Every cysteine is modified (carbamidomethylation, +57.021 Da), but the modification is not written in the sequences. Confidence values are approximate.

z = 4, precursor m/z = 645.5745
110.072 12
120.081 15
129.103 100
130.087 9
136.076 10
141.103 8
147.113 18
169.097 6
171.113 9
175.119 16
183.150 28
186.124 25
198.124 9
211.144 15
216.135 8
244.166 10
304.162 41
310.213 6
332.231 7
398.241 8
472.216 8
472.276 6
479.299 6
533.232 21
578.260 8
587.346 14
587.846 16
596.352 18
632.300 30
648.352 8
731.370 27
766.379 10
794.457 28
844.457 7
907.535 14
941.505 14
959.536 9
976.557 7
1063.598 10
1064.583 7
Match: ERYEKGENDEFLKPIVVGGDER - fairly high
Precursor mass error: +1.0 ppm
Explained intensity: 31%
Bond coverage: 8 of 21
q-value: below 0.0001
Organism: Neurospora crassa
Order not shown by the fragments: E1-E4, K5-K13, G18-D20
Marked peaks:
110.072 12 ?
120.081 15 imm(F)
129.103 100 ?
130.087 9 ?
136.076 10 imm(Y)
141.103 8 ?
147.113 18 ?
169.097 6 ?
171.113 9 ?
175.119 16 y1
183.150 28 ?
186.124 25 ?
198.124 9 ?
211.144 15 ?
216.135 8 ?
244.166 10 ?
304.162 41 y2
310.213 6 internal-PIV
332.231 7 ?
398.241 8 ?
472.216 8 ?
472.276 6 ?
479.299 6 ?
533.232 21 y5
578.260 8 b4
587.346 14 ?
587.846 16 ?
596.352 18 ?
632.300 30 y6
648.352 8 ?
731.370 27 y7
766.379 10 ?
794.457 28 ?
844.457 7 y8
907.535 14 ?
941.505 14 y9
959.536 9 ?
976.557 7 ?
1063.598 10 ?
1064.583 7 ?

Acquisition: The biological material was derived from Neurospora crassa. Protein cleavage by trypsin. The instrument used was Q Exactive.